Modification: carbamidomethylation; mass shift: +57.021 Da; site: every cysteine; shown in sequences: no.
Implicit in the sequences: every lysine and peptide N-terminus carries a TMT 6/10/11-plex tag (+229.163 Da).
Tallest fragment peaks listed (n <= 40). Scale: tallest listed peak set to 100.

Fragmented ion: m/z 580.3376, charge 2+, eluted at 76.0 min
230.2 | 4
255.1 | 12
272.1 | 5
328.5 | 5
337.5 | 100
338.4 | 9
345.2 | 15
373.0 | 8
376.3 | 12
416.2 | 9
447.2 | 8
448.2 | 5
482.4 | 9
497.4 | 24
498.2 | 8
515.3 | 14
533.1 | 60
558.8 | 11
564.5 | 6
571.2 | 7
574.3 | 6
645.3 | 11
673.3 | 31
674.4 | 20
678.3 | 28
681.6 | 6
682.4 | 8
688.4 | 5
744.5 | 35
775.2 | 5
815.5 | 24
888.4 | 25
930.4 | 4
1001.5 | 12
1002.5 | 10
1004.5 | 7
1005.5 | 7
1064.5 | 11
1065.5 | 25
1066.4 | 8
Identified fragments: 255.1 -> y2-NH3, 272.1 -> y2, 345.2 -> b1, 373.0 -> y6++, 416.2 -> b2, 482.4 -> y4, 497.4 -> b3-H2O, 515.3 -> b3, 645.3 -> y5, 678.3 -> b4, 744.5 -> y6, 815.5 -> y7, 888.4 -> b6
Peptide call: DAVYPIPR - high, 99%
Molecular formula: C51[13C]4H87N12[15N]O14
Calculated mass: 1158.6600 Da
Precursor error: +0.6 ppm
Explained intensity: 35%
Bonds covered: 5 of 7
From protein: Hect e3 ubiquitin (PAPYR_1163, A0ABQ8UUA3)
Protein's organism: Paratrimastix pyriformis
Observed mass: 1158.661 Da

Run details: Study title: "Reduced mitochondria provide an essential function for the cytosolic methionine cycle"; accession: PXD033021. The sample originates from Paratrimastix pyriformis. Recorded for this sample: material: cells; tmt channels: differential centrifugation subcellular fractions (LOPIT). Protease for the digest: trypsin. The peptide ions were fragmented by CID; the mass spectrometer was Orbitrap Fusion. MS2 resolution: low (0.5 m/z tolerance).